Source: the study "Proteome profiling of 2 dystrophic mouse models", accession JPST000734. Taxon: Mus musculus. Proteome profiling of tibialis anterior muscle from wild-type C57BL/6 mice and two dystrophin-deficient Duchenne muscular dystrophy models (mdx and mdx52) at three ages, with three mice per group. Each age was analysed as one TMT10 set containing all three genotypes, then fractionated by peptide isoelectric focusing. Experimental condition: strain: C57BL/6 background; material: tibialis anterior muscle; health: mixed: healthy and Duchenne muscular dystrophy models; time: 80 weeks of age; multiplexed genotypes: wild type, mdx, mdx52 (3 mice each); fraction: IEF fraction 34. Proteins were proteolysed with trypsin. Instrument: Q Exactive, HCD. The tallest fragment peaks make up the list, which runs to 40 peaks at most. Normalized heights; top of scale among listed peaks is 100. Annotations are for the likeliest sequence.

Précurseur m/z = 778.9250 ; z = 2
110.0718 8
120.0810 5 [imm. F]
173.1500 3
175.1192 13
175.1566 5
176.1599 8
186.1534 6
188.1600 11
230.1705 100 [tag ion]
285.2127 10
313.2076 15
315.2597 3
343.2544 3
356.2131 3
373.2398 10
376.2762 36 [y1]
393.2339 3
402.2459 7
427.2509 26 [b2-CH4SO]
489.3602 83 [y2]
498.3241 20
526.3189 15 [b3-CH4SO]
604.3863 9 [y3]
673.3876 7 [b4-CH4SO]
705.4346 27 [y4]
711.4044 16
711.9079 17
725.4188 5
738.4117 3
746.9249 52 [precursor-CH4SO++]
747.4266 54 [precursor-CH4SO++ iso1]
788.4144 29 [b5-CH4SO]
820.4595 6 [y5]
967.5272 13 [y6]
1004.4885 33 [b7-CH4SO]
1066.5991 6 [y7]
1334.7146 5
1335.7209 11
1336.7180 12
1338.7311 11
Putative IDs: {"[TMT6plex]-M[Oxidation]NVFDTDLK[TMT6plex]": "secure"}
Modified residues: a TMT 6/10/11-plex tag on the N-terminus, oxidation on M1 and a TMT 6/10/11-plex tag on K9
Backbone bonds with an ion: 7 of 8
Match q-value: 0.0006
Protein: Sarcoplasmic/endoplasmic reticulum calcium ATPase 3 (Atp2a3, Q64518)
Residues: 452-460
Species: Mus musculus
Order taken from the database: M1-N2